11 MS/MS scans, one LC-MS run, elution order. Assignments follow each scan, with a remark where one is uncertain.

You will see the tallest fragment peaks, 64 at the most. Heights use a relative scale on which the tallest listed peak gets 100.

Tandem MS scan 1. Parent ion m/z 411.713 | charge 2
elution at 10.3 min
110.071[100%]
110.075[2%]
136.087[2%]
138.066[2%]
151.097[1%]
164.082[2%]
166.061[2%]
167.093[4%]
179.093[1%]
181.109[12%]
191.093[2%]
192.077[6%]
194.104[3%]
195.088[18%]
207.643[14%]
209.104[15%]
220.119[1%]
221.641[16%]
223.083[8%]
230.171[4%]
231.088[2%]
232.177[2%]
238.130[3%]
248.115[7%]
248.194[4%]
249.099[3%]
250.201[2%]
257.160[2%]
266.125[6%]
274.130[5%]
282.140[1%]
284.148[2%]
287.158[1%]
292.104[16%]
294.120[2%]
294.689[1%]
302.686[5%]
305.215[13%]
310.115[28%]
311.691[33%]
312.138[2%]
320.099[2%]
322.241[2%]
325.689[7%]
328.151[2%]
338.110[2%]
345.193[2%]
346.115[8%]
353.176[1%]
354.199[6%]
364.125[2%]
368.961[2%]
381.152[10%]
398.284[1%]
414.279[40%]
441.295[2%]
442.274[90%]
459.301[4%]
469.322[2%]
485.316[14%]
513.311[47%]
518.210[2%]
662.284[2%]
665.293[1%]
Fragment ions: nothing assigned
Leading candidate: unidentified

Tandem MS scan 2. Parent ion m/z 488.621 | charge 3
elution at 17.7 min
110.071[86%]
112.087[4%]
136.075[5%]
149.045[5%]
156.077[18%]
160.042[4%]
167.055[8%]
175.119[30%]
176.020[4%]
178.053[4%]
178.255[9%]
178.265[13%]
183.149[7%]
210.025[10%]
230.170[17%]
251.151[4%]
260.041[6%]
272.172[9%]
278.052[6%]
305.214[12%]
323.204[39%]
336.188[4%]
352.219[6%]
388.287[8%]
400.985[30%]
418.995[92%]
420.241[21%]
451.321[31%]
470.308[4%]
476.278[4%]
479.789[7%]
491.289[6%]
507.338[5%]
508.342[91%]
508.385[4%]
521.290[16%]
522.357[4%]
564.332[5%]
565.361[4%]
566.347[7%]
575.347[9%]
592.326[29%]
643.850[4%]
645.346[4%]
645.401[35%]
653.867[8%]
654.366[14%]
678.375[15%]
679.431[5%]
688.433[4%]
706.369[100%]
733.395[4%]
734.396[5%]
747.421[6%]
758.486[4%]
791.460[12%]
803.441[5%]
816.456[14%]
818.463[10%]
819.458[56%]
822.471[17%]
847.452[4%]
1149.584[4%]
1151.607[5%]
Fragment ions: y1 +K[TMTpro] = 451.321, y2 +G = 508.342, y3 +H = 645.401, y3++ = 323.204, y4 +I = 758.486, b1 +[TMTpro]-D = 420.241, b2 +T = 521.290, b3 +A = 592.326, b4 +N = 706.369, b5 +I = 819.458, a3 = 564.332, a4 = 678.375, a5 = 791.460, internal IH = 251.151, immonium H = 110.071, intact tag = 305.214
Leading candidate: [TMTpro]-DTANIHGK[TMTpro]
Probability: 95%

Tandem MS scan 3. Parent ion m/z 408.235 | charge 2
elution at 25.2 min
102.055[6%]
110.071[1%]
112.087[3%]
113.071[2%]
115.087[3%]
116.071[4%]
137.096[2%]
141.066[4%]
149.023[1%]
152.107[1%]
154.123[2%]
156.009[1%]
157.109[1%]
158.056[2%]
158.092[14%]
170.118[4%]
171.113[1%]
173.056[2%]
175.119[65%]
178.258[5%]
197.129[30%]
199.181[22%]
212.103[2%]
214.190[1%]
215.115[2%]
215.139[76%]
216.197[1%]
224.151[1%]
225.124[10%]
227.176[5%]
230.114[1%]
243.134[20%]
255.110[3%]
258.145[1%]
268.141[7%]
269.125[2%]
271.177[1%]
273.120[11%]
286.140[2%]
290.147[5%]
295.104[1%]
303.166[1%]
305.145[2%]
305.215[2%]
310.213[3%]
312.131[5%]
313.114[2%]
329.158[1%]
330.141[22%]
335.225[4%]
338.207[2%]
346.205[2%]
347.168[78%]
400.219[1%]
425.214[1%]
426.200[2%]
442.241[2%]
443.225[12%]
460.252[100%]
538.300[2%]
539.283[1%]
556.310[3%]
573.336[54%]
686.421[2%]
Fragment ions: y1 +R = 175.119, y4 +TSP = 460.252, y5 +L = 573.336, y6 +I = 686.421, b2 +[Acetyl]-SI = 243.134, y1-H2O = 157.109, y1-NH3 = 158.092, y4-H2O = 442.241, y4-NH3 = 443.225, y5-NH3 = 556.310, b2-H2O = 225.124, b3-H2O = 338.207, a1 = 102.055, a2 = 215.139, internal IL-CO = 199.181, internal IL = 227.176, internal TSP = 286.140, immonium R-NH3 = 112.087
Leading candidate: [Acetyl]-SILTSPR
Probability: 55%

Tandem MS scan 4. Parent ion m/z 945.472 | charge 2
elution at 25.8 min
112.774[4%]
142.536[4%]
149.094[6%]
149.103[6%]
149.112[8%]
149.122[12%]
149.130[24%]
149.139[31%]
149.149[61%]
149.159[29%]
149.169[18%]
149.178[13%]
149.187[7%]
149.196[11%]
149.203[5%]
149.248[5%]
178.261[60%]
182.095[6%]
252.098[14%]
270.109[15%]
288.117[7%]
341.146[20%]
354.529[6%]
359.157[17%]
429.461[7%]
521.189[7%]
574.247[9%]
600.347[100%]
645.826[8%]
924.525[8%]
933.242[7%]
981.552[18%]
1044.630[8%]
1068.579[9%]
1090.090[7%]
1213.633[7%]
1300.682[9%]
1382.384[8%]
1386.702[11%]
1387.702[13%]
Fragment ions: nothing assigned
Leading candidate: unassigned

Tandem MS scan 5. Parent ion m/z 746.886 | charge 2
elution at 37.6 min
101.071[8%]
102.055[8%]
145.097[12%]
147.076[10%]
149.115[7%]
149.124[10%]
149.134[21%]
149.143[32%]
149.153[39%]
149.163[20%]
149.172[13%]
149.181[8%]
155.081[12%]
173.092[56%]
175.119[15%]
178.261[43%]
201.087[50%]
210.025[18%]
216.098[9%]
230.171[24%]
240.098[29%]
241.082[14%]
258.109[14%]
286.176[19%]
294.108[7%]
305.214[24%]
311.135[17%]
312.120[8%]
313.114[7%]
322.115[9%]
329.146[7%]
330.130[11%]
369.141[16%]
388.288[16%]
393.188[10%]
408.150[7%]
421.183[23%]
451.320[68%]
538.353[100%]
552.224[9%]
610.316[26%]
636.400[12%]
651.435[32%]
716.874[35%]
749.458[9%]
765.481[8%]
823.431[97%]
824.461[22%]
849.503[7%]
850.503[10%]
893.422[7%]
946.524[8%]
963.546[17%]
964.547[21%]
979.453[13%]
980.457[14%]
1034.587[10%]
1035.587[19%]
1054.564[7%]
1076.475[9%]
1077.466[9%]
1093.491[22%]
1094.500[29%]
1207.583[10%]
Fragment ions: nothing assigned
Leading candidate: no reliable match

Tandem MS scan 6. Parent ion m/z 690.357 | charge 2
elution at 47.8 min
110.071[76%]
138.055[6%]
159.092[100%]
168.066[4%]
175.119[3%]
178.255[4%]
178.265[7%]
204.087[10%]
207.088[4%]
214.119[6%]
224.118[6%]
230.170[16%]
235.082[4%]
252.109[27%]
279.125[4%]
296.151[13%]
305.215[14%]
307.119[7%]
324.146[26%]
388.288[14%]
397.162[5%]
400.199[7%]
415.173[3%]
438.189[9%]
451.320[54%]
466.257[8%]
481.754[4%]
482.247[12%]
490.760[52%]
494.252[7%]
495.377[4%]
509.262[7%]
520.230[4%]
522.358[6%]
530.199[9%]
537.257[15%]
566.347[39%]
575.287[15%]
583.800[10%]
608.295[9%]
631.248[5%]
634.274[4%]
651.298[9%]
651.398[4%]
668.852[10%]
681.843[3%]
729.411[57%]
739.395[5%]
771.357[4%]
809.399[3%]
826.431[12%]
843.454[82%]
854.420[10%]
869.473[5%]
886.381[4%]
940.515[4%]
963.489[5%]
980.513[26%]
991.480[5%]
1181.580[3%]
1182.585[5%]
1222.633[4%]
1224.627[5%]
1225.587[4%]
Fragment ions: nothing assigned
Leading candidate: no confident match

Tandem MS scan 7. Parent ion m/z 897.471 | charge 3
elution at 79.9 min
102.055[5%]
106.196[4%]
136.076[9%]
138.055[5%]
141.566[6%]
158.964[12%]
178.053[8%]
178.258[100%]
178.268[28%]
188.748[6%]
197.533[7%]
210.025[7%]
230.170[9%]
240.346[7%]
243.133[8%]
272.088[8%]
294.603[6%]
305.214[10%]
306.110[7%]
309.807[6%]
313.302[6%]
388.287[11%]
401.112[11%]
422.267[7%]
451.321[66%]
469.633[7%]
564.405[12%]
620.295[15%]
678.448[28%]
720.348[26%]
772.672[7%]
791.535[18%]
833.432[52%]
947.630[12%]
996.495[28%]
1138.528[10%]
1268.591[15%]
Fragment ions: nothing assigned
Leading candidate: unknown

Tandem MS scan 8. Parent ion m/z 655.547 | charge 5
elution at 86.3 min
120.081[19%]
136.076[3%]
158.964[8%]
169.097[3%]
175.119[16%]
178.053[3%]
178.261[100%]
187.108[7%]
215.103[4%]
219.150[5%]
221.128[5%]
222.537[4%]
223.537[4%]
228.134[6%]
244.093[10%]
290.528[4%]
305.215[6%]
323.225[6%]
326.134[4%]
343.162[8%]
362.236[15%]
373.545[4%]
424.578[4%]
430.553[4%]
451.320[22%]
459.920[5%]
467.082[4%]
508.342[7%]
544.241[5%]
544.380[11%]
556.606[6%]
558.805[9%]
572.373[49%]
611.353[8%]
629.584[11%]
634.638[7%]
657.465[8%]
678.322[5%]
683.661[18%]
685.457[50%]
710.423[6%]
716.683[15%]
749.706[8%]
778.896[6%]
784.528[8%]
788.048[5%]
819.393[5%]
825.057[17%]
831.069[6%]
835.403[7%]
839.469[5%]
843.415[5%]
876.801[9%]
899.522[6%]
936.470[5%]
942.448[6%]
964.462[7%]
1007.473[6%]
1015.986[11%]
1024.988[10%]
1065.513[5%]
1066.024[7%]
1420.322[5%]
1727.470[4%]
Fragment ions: y1 +R = 175.119, y12++ = 778.896, y13++ +E = 843.415, y15+++ +TD = 634.638, y16++ +F = 1024.988, y16+++ = 683.661, y17+++ +V = 716.683, y18+++ +V = 749.706, y19+++ +D = 788.048, b1 +[TMTpro]-G = 362.236, b3 +PL = 572.373, b4 +L = 685.457, b5 +V = 784.528, y15-H2O++ = 942.448, y16-H2O++ = 1015.986, y17-H2O++ = 1065.513, a3 = 544.380, a4 = 657.465, internal DV-CO = 187.108, internal DV = 215.103, internal VQ = 228.134, internal QD = 244.093, internal VQD = 343.162, immonium F = 120.081, intact tag = 305.215, y17-H2O++ M+1 = 1066.024
Leading candidate: [TMTpro]-GPLLVQDVVFTDEMAHFDRERIPER
Probability: 99%

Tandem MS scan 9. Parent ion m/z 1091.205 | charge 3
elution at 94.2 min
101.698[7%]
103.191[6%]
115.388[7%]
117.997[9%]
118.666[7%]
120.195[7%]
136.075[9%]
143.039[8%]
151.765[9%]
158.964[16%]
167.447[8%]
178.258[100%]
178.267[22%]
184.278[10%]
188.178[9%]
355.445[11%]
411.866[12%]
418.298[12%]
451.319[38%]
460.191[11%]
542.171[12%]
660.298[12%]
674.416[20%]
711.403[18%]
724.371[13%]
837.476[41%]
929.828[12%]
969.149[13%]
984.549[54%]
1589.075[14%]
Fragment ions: y1 +K[TMTpro] = 451.319, y3 +ME = 711.403, b1 +[TMTpro]-I = 418.298, b3 +QQ = 674.416, b4 +Y = 837.476, b5 +F = 984.549, immonium Y = 136.075
Leading candidate: [TMTpro]-IQQYFPSNYVEDISAGDAEEMEK[TMTpro]
Probability: 90%

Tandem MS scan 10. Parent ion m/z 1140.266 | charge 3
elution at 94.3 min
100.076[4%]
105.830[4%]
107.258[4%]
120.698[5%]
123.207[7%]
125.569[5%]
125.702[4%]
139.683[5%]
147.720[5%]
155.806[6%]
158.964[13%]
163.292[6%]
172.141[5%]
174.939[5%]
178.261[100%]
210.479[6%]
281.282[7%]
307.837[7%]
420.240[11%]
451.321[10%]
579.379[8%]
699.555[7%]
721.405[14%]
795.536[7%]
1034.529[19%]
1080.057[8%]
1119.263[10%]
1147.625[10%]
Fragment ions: nothing assigned
Leading candidate: no reliable match

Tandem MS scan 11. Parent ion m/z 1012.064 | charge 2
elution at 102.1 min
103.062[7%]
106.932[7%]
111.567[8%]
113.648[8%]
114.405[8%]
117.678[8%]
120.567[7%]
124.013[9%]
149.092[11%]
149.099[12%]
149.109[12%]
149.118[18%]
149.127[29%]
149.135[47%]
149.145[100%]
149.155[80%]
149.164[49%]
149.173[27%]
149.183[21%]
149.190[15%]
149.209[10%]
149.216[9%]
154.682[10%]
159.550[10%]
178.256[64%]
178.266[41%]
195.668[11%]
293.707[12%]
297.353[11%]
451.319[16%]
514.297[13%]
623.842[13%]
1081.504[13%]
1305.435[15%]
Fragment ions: nothing assigned
Leading candidate: unknown

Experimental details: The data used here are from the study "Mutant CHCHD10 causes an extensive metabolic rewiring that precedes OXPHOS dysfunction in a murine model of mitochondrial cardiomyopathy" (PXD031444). The sample was prepared from Mus musculus. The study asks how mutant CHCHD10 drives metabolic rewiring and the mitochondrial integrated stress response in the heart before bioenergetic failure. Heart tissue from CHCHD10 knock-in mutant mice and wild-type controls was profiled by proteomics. Recorded for this sample: material: heart. Peptides were generated by digestion with trypsin. Spectra were acquired by HCD fragmentation; the instrument was Orbitrap Fusion Lumos.